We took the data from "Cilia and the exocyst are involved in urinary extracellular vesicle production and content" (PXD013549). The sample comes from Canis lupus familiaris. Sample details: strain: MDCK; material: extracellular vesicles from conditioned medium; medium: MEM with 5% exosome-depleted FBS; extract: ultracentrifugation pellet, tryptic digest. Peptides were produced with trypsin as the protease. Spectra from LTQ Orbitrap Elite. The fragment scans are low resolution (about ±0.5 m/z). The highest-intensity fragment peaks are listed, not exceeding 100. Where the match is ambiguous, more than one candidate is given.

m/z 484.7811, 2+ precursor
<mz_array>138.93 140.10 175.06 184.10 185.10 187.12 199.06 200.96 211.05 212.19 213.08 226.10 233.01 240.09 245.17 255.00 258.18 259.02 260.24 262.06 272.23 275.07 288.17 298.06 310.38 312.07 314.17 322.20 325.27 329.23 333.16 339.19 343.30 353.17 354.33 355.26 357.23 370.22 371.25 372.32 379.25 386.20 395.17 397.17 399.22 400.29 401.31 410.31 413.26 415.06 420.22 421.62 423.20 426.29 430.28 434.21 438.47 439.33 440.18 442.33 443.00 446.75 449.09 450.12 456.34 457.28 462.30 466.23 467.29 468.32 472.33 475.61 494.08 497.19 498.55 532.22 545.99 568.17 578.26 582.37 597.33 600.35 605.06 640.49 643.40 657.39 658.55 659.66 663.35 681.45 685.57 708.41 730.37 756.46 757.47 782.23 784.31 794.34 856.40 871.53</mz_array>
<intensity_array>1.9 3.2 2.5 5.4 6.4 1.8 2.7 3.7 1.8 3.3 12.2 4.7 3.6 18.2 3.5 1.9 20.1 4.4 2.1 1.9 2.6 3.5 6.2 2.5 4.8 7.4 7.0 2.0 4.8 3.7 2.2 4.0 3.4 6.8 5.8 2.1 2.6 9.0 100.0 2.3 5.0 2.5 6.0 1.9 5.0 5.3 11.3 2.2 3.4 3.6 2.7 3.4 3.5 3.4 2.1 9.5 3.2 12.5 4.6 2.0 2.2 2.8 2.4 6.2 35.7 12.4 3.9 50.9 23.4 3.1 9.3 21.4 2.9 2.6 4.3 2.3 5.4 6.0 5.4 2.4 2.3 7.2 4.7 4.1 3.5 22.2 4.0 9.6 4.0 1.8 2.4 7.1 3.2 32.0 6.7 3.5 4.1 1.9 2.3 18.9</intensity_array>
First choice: PDVGQALLR
How sure: 0.99
Other contenders: none
Mods: none | Theoretical neutral mass: 967.5451 Da | Neutral mass: 967.548 Da | Peptide ends: one end was not made by the enzyme | Order taken from the database: none
Fragment annotation:
- y1, 175.06
- a2, 185.10
- b2, 213.08
- y2, 288.17
- b3, 312.07
- y3, 401.31
- y4, 472.33
- prec-H2O^2, 475.61
- b5, 497.19
- b6, 568.17
- y5, 600.35
- y6, 657.39
- y6 M+1, 658.55
- b7-H2O, 663.35
- b7, 681.45
- y7, 756.46
- y7 M+1, 757.47
- y8, 871.53